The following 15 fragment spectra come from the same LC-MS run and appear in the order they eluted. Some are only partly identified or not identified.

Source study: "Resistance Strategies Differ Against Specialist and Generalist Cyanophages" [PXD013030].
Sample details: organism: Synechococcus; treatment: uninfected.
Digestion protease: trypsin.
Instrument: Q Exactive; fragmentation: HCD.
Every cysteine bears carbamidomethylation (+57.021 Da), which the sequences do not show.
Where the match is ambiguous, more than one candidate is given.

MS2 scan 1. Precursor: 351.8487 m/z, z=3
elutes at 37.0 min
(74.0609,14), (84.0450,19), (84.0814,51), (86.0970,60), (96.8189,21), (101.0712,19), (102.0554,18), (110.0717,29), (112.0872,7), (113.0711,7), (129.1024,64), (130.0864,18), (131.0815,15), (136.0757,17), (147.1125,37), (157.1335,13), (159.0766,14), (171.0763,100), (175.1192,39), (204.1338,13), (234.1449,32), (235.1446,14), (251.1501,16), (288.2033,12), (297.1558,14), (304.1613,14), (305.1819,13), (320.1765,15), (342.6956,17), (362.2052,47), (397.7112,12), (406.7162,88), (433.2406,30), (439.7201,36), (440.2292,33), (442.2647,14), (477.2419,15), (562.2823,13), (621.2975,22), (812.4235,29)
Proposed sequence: no peptide assigned

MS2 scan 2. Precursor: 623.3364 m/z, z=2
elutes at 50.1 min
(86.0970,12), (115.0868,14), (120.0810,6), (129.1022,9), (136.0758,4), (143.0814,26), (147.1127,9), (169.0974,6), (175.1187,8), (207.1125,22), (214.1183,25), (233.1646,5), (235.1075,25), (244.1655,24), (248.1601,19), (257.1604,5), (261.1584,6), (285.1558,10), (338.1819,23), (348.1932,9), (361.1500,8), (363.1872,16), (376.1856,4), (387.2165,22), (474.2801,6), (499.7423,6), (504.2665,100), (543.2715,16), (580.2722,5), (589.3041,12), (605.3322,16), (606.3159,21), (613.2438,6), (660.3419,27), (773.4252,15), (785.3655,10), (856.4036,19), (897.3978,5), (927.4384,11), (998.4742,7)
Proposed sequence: unknown

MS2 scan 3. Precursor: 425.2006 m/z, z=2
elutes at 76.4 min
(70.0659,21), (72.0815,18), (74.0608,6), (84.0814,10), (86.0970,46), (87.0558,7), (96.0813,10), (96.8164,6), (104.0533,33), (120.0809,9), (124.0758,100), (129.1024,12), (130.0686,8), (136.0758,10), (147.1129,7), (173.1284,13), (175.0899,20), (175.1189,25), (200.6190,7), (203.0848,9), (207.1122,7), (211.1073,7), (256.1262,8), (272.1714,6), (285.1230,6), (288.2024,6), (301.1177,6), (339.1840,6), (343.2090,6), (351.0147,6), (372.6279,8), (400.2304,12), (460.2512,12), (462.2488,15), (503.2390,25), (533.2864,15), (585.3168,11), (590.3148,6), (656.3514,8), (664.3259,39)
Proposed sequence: unassigned

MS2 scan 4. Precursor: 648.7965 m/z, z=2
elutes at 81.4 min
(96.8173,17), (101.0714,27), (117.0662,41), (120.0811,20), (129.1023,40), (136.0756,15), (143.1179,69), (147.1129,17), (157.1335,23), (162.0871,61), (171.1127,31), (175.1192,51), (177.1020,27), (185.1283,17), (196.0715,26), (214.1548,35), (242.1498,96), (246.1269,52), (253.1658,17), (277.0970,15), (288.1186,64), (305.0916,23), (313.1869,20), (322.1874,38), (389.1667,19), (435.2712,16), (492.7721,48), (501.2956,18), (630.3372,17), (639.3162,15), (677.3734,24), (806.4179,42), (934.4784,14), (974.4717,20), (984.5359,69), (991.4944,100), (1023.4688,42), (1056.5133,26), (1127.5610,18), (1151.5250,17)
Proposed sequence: CIGATTPEEYR (weak, 45%) or something else (weak, 55%)
Annotation: 136.0756 -> immonium Y, 175.1192 -> y1+, 246.1269 -> a2+, 389.1667 -> y6-NH3++, 1023.4688 -> y9+

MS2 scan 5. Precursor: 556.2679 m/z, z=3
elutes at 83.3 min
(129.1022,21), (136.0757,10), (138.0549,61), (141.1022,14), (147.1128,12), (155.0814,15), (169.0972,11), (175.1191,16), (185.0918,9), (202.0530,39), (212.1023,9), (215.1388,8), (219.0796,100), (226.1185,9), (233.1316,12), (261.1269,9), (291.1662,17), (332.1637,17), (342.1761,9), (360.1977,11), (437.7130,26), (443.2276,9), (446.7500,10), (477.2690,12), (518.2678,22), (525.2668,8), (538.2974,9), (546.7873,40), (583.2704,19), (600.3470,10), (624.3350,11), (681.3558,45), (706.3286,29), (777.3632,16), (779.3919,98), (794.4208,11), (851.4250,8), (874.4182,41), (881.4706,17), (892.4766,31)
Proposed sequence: M(ox)LTTQTTPAGMSAANR (strong, 90%)
Annotation: 175.1191 -> y1+, 226.1185 -> int(PAG), 233.1316 -> a2+, 261.1269 -> b2+, 360.1977 -> y3+, 437.7130 -> y9++, 518.2678 -> y5+, 706.3286 -> y7+, 777.3632 -> y8+, 874.4182 -> y9+

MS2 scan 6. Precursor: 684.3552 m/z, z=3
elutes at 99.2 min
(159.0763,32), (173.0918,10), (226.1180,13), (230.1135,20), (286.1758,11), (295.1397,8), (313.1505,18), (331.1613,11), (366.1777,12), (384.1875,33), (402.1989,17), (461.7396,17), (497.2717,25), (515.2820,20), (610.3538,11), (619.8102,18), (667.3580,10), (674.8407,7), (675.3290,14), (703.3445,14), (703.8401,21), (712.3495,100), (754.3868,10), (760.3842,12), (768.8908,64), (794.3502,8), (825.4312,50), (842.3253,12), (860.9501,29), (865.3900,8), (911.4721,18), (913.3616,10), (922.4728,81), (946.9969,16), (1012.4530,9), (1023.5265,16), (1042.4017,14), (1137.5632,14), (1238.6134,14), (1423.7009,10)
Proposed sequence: no peptide assigned

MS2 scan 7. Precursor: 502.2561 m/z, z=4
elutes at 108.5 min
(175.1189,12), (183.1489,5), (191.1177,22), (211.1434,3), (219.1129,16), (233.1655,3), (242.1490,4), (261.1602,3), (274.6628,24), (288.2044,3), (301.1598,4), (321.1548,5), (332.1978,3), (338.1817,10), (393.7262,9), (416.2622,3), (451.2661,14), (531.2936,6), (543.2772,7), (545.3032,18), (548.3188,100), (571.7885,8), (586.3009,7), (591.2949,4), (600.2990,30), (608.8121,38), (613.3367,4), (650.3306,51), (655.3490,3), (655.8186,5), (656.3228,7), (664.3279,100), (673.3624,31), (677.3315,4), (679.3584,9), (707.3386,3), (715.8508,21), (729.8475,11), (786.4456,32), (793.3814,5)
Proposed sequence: SGRPTRPGFEGGQMPLYR (very strong, 99%)
Annotation: 175.1189 -> y1+, 183.1489 -> int(PL-CO), 211.1434 -> int(PL), 274.6628 -> y4++, 301.1598 -> b3+, 321.1548 -> y2-NH3+, 338.1817 -> y2+, 451.2661 -> y3+, 531.2936 -> y4-NH3+, 543.2772 -> b10++, 548.3188 -> y4+, 571.7885 -> b11++, 591.2949 -> b12-H2O++, 600.2990 -> b12++, 655.8186 -> b13-NH3++, 656.3228 -> b13-NH3++ isotope, 664.3279 -> b13++, 679.3584 -> y5+, 729.8475 -> b14++

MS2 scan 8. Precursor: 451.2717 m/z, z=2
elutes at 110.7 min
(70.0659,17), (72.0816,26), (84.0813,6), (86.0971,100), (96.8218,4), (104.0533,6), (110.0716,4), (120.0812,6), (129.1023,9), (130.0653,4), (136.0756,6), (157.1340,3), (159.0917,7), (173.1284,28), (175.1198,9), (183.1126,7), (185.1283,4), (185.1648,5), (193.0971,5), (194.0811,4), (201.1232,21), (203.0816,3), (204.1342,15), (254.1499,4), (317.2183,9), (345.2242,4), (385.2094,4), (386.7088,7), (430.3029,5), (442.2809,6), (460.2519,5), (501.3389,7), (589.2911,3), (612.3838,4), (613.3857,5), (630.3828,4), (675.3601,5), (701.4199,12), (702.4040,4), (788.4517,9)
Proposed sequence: AEAVTLIGK (weak, 55%) or something else (weak, 45%)
Annotation: 72.0816 -> immonium V, 84.0813 -> immonium K-NH3, 86.0971 -> immonium L/I, 129.1023 -> y1-H2O+, 173.1284 -> int(VT-CO), 183.1126 -> int(VT-H2O), 201.1232 -> int(VT), 204.1342 -> y2+, 317.2183 -> y3+, 430.3029 -> y4+, 613.3857 -> y6-NH3+

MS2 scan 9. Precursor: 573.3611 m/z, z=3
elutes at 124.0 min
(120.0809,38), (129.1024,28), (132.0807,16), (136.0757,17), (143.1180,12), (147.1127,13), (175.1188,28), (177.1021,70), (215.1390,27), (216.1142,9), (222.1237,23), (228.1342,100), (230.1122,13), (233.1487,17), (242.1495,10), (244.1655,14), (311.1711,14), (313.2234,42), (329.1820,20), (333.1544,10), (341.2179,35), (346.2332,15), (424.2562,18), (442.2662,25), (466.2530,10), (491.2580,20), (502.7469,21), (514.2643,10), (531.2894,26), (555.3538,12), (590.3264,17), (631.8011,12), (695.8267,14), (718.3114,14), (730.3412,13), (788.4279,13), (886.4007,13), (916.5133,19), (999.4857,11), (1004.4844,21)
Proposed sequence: unknown

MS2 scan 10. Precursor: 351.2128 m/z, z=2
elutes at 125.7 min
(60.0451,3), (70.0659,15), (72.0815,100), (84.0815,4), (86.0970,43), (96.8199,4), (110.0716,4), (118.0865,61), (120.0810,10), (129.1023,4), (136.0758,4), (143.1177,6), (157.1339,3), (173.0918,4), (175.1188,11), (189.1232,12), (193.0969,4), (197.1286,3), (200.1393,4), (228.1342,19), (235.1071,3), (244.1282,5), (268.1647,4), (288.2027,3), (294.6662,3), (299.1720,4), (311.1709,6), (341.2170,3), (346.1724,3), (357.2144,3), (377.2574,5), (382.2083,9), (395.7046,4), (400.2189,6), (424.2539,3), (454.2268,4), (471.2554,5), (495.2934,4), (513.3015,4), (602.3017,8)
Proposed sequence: INITAAV (weak, 50%) or something else (weak, 50%)
Annotation: 72.0815 -> immonium V, 86.0970 -> immonium L/I, 118.0865 -> y1+, 173.0918 -> int(TA), 189.1232 -> y2+, 200.1393 -> a2+, 228.1342 -> b2+, 244.1282 -> int(TAA), 341.2170 -> b3+, 357.2144 -> int(ITAA), 400.2189 -> int(NITA), 424.2539 -> b4-H2O+, 495.2934 -> b5-H2O+, 513.3015 -> b5+

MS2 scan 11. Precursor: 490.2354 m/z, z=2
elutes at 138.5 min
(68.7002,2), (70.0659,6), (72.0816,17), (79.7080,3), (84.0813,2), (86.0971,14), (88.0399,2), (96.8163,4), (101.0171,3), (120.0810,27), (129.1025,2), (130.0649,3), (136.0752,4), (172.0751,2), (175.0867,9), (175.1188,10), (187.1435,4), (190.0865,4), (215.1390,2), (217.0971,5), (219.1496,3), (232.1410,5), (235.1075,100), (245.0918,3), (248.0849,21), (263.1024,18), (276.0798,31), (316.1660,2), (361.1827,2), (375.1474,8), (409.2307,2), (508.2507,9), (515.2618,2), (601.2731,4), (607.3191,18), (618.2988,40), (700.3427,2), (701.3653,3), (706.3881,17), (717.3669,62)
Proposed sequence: none found

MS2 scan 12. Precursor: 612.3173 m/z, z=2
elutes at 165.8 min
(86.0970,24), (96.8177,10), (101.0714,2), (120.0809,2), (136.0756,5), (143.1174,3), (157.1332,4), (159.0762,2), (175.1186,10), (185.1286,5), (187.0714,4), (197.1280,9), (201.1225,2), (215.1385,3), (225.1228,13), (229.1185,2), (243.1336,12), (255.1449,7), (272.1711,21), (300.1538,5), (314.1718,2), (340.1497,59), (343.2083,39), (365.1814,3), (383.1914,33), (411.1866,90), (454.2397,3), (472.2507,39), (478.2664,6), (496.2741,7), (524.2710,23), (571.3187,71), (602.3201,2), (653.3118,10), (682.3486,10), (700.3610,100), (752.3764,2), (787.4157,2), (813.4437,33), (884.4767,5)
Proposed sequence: unknown

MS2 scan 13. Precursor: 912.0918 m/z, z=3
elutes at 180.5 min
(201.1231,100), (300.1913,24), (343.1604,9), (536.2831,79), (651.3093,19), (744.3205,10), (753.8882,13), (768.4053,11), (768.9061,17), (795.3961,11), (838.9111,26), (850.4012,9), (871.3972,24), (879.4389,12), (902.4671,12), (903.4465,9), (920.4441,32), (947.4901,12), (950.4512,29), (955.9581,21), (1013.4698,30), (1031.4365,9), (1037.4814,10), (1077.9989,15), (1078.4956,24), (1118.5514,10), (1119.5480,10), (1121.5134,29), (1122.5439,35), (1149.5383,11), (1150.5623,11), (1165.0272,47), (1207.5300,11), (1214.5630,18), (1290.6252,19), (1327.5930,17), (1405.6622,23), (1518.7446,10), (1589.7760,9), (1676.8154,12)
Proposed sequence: unknown

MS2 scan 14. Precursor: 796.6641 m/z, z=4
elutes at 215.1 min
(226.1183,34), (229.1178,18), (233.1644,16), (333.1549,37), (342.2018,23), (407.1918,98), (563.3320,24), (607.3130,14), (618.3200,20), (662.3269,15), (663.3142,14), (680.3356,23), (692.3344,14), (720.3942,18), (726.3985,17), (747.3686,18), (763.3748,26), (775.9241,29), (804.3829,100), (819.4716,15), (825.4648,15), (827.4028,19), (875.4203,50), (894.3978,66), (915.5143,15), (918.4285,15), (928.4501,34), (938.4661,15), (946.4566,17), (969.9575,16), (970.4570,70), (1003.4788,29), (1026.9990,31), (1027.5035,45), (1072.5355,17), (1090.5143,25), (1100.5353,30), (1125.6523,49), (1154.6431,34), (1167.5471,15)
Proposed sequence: unassigned

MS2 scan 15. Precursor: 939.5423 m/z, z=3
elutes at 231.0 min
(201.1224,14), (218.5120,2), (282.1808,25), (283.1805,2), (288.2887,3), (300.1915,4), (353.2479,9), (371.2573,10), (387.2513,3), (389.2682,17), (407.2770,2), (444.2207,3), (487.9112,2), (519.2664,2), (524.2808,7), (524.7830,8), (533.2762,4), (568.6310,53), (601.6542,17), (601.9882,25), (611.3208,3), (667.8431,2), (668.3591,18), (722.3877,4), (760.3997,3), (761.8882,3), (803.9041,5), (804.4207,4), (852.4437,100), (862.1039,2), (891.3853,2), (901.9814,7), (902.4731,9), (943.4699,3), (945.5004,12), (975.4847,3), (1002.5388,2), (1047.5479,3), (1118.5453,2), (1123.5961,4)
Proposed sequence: not identified